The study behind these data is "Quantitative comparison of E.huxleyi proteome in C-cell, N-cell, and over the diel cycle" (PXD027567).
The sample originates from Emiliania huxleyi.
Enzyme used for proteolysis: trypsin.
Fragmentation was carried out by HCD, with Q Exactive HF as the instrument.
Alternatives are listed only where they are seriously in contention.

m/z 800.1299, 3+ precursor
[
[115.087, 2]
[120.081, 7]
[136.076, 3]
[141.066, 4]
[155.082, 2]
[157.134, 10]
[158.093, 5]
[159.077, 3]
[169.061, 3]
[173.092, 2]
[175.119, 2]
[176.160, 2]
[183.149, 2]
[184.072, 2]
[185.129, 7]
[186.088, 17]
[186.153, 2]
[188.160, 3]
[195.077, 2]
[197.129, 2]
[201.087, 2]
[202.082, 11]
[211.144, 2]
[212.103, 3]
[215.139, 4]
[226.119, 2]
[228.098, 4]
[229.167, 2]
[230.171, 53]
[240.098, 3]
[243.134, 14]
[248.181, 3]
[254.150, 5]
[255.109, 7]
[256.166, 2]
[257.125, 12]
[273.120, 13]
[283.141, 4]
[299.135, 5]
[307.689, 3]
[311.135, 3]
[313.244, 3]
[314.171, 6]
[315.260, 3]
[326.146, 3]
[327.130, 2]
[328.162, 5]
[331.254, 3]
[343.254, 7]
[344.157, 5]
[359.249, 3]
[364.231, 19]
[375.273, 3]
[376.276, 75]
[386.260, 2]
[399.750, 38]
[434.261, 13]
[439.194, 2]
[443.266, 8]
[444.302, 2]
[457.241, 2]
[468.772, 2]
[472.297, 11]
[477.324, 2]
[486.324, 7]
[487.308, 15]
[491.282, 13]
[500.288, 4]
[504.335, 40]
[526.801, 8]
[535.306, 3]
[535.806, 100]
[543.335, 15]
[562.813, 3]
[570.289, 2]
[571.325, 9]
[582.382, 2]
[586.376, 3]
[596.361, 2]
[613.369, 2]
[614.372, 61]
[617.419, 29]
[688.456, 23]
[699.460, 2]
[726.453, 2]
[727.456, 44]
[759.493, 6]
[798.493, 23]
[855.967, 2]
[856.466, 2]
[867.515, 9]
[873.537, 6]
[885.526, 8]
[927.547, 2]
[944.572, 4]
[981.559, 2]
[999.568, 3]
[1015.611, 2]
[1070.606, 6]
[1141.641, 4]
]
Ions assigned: 376.276 (y1 +K(tmt)), 504.335 (y2 +Q), 617.419 (y3 +L), 688.456 (y4 +A), 759.493 (y5 +A), 873.537 (y6 +N), 944.572 (y7 +A), 1015.611 (y8 +A), 343.254 (b1 +(tmt)-L), 472.297 (b2 +E), 543.335 (b3 +A), 614.372 (b4 +A), 727.456 (b5 +L), 798.493 (b6 +A), 885.526 (b7 +S), 999.568 (b8 +N), 1070.606 (b9 +A), 1141.641 (b10 +A), 359.249 (y1-17), 486.324 (y2-18), 487.308 (y2-17), 927.547 (y7-17), 596.361 (b4-18), 867.515 (b7-18), 981.559 (b8-18), 315.260 (a1), 444.302 (a2), 586.376 (a4), 699.460 (a5), 141.066 (internal AS-18), 157.134 (internal AL-28), 158.093 (internal NA-28), 159.077 (internal AS), 173.092 (internal EA-28), 184.072 (internal SN-18), 185.129 (internal AL), 186.088 (internal NA), 201.087 (internal EA), 202.082 (internal SN), 215.139 (internal LE-28), 243.134 (internal LE), 255.109 (internal ASN-18), 256.166 (internal AAL), 257.125 (internal NAA), 273.120 (internal ASN), 314.171 (internal ALE), 328.162 (internal AANA), 344.157 (internal ASNA), 230.171 (whole tag)
Best hit: (tmt)-LEAALASNAALEAANAALQK(tmt)
Estimated confidence: firm
Runners-up: nothing close
Molecular formula: C99[13C]8H182N26[15N]2O33 | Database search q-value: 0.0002 | Observed mass: 2397.368 Da | Order not fixed by the main ion series: L11-E12